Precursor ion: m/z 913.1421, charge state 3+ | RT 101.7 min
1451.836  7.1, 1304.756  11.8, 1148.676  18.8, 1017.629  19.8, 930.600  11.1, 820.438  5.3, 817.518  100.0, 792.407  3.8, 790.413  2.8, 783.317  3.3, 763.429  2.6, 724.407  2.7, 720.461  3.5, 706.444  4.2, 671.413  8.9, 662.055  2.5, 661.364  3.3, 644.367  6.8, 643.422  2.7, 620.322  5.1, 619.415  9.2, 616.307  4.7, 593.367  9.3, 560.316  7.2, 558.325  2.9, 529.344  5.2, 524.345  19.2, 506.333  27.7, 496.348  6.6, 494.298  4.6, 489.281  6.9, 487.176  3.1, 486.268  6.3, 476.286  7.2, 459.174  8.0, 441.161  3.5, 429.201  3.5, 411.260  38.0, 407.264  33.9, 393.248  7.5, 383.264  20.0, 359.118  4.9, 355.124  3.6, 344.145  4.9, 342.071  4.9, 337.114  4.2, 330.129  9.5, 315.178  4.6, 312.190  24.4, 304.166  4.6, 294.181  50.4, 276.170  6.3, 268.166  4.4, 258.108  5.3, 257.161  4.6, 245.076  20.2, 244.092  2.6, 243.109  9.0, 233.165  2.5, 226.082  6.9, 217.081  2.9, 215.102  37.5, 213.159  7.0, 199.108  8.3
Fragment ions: 294.181 [y2 +FK], 407.264 [y3 +L], 506.333 [y4 +V], 619.415 [y5 +L], 720.461 [y6 +T], 817.518 [y7 +P], 930.600 [y8 +I], 1017.629 [y9 +S], 1148.676 [y10 +M], 1304.756 [y12 +GV], 1451.836 [y13 +F], 215.102 [b2 +VD], 429.201 [b4 +VD], 276.170 [y2-H2O], 644.367 [y12-NH3^2], 783.317 [b7-NH3], 199.108 [PT internal], 213.159 [LV internal], 217.081 [DE-CO internal], 226.082 [EN-H2O internal], 243.109 [NQ internal], 244.092 [EN internal], 245.076 [DE internal], 257.161 [AGK internal], 258.108 [QE internal], 304.166 [FGV internal], 312.190 [IPT internal], 330.129 [DVD internal], 344.145 [VDE internal], 359.118 [DEN internal], 411.260 [PTLV internal], 459.174 [DVDE internal], 487.176 [DENQ internal], 524.345 [PTLVL internal], 671.413 [PTLVLF internal]
Top hit: VDVDENQETAGKFGVMSIPTLVLFK (99%)
Modifications: none
Molecular formula: C123H197N29O39S
Calculated monoisotopic mass: 2736.4044 Da
Source protein: Thioredoxin (trxA, A0A0B6AGM2)
Position in protein: 55-79
Species: Priestia megaterium
Precursor neutral mass: 2736.404 Da
Residues whose order the peaks leave open: V1-D2, V3-D4, E5-K12, G14-V15, F24-K25

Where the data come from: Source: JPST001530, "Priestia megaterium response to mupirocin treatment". This one is from Priestia megaterium NBRC 15308 = ATCC 14581. Recorded for this sample: strain: NBRC 15308 (ATCC 14581). The digestion used trypsin. The instrument in this experiment was Q Exactive.